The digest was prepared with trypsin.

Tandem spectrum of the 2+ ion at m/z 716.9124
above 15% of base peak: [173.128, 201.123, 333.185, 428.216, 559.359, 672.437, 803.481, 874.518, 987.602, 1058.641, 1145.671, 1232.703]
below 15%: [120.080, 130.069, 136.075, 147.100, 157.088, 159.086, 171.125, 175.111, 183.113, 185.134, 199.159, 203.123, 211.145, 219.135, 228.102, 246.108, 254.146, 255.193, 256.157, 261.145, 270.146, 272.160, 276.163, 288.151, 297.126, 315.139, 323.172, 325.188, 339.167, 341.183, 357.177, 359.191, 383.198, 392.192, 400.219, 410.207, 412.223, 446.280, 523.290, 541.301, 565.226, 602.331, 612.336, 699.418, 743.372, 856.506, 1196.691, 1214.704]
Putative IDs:
#1 SISSALAMILLGTR [99%]
PTMs: none; Formula: C62H113N17O19S; Calculated monoisotopic mass: 1431.8119 Da; Precursor mass error: -1.2 ppm; Explained intensity: 79%; Bonds covered: 10 of 13; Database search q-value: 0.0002; Measured neutral mass: 1431.810 Da; Order not shown by the fragments: S1-I2, T13-R14
Annotated peaks: 276.163 y2; 333.185 y3; 559.359 y5; 672.437 y6; 803.481 y7; 874.518 y8; 987.602 y9; 1058.641 y10; 1145.671 y11; 1232.703 y12; 201.123 b2; 288.151 b3; 856.506 y8-18; 1214.704 y12-18; 183.113 b2-18; 270.146 b3-18; 357.177 b4-18; 428.216 b5-18; 541.301 b6-18; 612.336 b7-18; 743.372 b8-18; 173.128 a2; 246.108 int SSA; 272.160 int SAL; 359.191 int ISSA